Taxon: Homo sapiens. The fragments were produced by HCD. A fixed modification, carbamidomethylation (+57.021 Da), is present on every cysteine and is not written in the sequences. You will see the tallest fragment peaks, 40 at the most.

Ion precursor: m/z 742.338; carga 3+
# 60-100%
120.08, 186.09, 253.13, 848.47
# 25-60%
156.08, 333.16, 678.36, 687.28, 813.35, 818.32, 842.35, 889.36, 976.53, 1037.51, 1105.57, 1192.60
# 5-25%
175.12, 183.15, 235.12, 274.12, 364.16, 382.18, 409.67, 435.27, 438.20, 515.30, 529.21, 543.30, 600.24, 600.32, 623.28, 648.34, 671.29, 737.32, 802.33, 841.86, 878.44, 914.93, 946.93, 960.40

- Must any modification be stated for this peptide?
  Yes. Mods: oxidation on M19.

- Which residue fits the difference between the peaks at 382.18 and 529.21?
  The spacing comes out at 147.03. That corresponds to methionine (M) with oxidation, residue mass 147.04.

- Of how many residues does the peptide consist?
  A total of 22 residues.

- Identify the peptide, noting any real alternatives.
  {"ANFPLGPGPEGPMAAMSAM[Oxidation]EPH": "near certain, 98%"}

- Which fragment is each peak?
  m/z 156.08: y1
m/z 253.13: y2
m/z 382.18: y3
m/z 529.21: y4
m/z 687.28: y6
m/z 818.32: y7
m/z 409.67: y7 2+
m/z 889.36: y8
m/z 960.40: y9
m/z 813.35: y16 2+
m/z 841.86: y17 2+
m/z 946.93: y19 2+
m/z 186.09: b2
m/z 333.16: b3
m/z 543.30: b5
m/z 600.32: b6
m/z 1037.51: b11
m/z 235.12: y2-H2O
m/z 364.16: y3-H2O
m/z 623.28: y6-CH4SO
m/z 914.93: y19-CH4SO 2+
m/z 515.30: a5
m/z 274.12: MAA internal
m/z 438.20: PGPEG internal
m/z 120.08: F immonium
m/z 842.35: y17 2+ isotope

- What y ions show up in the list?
  y1, y2, y3, y4, y6, y7, y8, y9, y16, y17 and y19.